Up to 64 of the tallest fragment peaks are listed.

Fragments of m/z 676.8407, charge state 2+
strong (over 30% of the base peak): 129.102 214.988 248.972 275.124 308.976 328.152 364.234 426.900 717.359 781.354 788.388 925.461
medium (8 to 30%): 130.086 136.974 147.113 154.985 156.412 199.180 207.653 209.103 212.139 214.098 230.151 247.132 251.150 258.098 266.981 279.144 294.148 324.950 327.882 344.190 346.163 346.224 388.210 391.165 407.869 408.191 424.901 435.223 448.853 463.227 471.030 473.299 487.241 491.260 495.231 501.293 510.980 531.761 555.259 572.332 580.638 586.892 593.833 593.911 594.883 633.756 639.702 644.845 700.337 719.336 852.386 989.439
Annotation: 147.113 [y1+]; 294.148 [y2+]; 408.191 [y3+]; 555.259 [y4+]; 781.354 [y6+]; 852.386 [y7+]; 495.231 [y8++]; 364.234 [b3+]; 501.293 [b4+]; 572.332 [b5+]; 129.102 [y1-H2O+]; 130.086 [y1-NH3+]; 230.151 [y2-CH4SO+]; 344.190 [y3-CH4SO+]; 391.165 [y3-NH3+]; 491.260 [y4-CH4SO+]; 717.359 [y6-CH4SO+]; 788.388 [y7-CH4SO+]; 463.227 [y8-CH4SO++]; 346.224 [b3-H2O+]; 199.180 [a2+]; 473.299 [a4+]; 644.845 [precursor-CH4SO++]; 346.163 [int. HHA]; 388.210 [int. IHH]
Candidates, best first: {"IIHHAPEFNM(+15.99)K": 0.99}
Modified residues: oxidation on M10 | Calculated monoisotopic mass: 1351.6707 Da | Precursor error: -2.8 ppm | Backbone bonds with an ion: 7 of 10 | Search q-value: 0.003 | Neutral mass: 1351.667 Da | Cleavage: one end was not made by the enzyme

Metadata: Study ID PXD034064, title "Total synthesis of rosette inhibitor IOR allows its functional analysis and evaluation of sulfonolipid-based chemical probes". Cleavage enzyme: trypsin.